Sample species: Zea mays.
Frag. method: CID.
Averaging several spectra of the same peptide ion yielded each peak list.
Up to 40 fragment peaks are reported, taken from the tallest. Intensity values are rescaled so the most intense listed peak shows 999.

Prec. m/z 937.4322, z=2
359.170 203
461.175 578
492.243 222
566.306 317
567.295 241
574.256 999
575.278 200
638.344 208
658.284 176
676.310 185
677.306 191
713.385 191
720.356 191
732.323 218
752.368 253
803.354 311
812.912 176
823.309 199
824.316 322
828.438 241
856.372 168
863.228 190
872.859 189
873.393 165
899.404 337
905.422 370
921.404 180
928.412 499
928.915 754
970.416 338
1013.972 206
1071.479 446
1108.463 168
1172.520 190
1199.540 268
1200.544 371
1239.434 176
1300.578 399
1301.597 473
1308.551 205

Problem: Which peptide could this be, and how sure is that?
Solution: GANM(+15.99)AITGATAM(+15.99)DAPFFR
P(correct): 99%
Also possible: none

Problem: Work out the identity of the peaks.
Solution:
461.175	b5
566.306	y4
574.256	b6
658.284	b7-NH3
732.323	b8
752.368	y6
803.354	b9
873.393	y16++
899.404	y7
905.422	precursor-CH4SO++
928.412	precursor-H2O++
928.915	precursor-NH3++
970.416	y8
1071.479	y9
1199.540	y11
1200.544	y11 isotope
1300.578	y12
1301.597	y12 isotope
1308.551	b14

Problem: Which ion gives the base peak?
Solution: The peak at m/z 574.256 belongs to b6, i.e. the first 6 residues (GANMAI), charge 1+.

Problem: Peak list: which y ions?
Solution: y4, y6, y7, y8, y9, y11, y12 and y16.